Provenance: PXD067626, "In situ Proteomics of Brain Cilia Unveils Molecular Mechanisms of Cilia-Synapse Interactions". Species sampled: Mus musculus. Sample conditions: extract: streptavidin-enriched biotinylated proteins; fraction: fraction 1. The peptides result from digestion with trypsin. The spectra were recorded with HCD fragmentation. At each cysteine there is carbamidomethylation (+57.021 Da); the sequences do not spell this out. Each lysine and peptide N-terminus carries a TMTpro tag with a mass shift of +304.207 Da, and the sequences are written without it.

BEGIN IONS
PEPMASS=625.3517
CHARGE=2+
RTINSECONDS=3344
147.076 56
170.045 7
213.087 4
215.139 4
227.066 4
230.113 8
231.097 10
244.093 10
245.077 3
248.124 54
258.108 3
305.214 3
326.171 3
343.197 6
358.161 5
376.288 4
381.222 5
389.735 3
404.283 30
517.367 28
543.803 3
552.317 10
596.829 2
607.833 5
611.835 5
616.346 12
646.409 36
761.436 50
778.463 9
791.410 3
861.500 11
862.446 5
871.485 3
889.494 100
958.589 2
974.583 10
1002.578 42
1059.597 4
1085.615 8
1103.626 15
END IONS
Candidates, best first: {"VLEDQLTQ": 0.99}
Elemental formula: C48[13C]7H93N11[15N]2O19
Precursor mass error: +0.2 ppm
Bond coverage: 7 of 7
From protein: HECT domain E3 ubiquitin protein ligase 4 (Hectd4, E9Q2E4)
Protein positions: 3731-3738
Species: Mus musculus
Termini: one end was not made by the enzyme
Ion assignments: 889.494 (b(5)), 147.076 (y(1)), 248.124 (y(2)), 761.436 (b(4)), 1002.578 (b(6)), 646.409 (b(3)), 404.283 (b(1)), 517.367 (b(2)), 1103.626 (b(7)), 616.346 (parent-H2O++), 861.500 (a(5)), 244.093 (internal DQ), 231.097 (y(2)-NH3), 974.583 (a(6)), 1085.615 (b(7)-H2O), 230.113 (y(2)-H2O), 343.197 (y(3)-H2O), 358.161 (internal LED), 376.288 (a(1)), 215.139 (internal LT), 227.066 (internal ED-H2O), 245.077 (internal ED), 871.485 (b(5)-H2O), 305.214 (cleaved tag)